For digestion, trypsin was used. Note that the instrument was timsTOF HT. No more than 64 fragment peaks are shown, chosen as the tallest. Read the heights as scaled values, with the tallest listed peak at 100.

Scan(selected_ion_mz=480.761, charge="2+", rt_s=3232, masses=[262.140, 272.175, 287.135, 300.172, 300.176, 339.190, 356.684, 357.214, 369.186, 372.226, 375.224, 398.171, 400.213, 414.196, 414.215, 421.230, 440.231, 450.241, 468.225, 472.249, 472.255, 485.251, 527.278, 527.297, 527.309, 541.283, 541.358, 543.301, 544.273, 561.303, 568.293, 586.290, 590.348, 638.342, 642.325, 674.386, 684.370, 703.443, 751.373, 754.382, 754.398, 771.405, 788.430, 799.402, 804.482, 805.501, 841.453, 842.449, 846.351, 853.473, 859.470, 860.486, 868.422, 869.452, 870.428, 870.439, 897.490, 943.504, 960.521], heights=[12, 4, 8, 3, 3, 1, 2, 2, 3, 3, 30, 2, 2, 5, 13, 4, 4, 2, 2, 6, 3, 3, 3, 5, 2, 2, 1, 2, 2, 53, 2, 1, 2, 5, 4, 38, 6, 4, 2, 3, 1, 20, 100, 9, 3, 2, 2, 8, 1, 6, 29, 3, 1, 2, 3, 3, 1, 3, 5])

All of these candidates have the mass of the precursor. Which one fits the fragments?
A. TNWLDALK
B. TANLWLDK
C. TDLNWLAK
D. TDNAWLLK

Candidate B.

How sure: very strong, 99%
Peak annotations:
ion	m/z
y2	262.14
int LW-CO	272.18
b3	287.14
int LW	300.17
y3-H2O	357.21
a4	372.23
y3	375.22
b4	400.21
int NLW	414.22
y7-H2O++	421.23
precursor-NH3++	472.25
int ANLW	485.25
int NLWL	527.30
y4-H2O	543.30
y4-NH3	544.27
y4	561.30
b5-H2O	568.29
b5	586.29
y5	674.39
y6-NH3	771.41
y6	788.43
y7-H2O	841.45
y7-NH3	842.45
y7	859.47
precursor	960.52